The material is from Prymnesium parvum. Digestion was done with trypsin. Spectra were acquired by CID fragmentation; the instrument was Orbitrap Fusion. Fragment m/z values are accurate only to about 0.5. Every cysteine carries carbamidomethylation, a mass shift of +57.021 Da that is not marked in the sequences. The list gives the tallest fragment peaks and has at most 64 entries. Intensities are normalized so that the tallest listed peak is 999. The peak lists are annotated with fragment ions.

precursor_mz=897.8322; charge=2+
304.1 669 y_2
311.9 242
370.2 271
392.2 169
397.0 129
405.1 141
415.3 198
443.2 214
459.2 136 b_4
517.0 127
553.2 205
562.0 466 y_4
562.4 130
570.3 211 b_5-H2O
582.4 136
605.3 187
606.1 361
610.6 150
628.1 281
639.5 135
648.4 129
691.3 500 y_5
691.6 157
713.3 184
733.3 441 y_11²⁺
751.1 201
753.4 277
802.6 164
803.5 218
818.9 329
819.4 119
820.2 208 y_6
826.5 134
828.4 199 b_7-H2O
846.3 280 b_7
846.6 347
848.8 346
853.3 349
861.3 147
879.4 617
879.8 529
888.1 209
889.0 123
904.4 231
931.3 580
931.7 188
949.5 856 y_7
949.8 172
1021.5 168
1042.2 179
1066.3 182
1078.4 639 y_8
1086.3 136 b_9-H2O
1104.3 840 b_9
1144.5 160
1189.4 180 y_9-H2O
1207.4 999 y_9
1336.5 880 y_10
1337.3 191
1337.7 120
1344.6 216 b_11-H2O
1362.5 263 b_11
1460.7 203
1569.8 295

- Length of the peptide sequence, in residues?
  Its length is 14 residues.

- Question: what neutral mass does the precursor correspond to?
  Result 1793.650 Da; calc: (m/z − 1.00728) × 2.

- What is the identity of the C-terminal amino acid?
  R, that is, arginine.

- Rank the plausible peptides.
  AEEEEEEEEEEEER
Probability correct: 99%
Close rivals: none